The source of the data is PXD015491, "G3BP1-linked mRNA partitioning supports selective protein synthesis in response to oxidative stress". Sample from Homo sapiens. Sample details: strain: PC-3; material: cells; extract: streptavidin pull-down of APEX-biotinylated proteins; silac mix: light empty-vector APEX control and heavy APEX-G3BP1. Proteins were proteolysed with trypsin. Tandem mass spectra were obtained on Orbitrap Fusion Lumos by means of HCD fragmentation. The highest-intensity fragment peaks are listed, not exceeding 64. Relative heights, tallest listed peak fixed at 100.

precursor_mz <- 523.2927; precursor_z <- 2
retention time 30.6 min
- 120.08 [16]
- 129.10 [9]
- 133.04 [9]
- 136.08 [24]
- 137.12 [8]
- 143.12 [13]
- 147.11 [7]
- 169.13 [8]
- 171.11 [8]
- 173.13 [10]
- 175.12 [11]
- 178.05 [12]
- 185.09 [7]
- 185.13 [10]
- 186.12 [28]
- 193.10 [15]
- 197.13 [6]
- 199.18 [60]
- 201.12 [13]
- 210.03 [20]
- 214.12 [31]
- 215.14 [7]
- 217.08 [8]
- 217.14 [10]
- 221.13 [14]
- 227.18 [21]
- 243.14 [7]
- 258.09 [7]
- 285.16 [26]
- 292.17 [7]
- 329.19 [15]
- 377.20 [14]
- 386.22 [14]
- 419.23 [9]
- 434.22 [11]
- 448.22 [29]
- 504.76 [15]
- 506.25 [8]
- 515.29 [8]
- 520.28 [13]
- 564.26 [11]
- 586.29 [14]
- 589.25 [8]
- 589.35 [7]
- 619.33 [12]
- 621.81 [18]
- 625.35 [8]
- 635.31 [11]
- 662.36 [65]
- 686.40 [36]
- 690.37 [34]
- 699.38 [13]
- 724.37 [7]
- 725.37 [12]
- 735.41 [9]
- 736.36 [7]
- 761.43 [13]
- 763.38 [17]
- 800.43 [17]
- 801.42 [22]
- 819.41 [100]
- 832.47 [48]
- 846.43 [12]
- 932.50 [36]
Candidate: ILEALETEK
Confidence: 99%
Modified residues: none; Formula: C46H80N10O17; Calculated mass: 1044.5703 Da; Error: +0.5 ppm; Cleavages seen: 7 of 8; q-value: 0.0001; Measured neutral mass: 1044.571 Da; Order not shown by the fragments: T7-E8
Peak identities:
819.41 → y7
199.18 → a2
932.50 → y8
690.37 → y6
227.18 → b2
377.20 → y3
619.33 → y5
129.10 → y1-H2O
506.25 → y4
147.11 → y1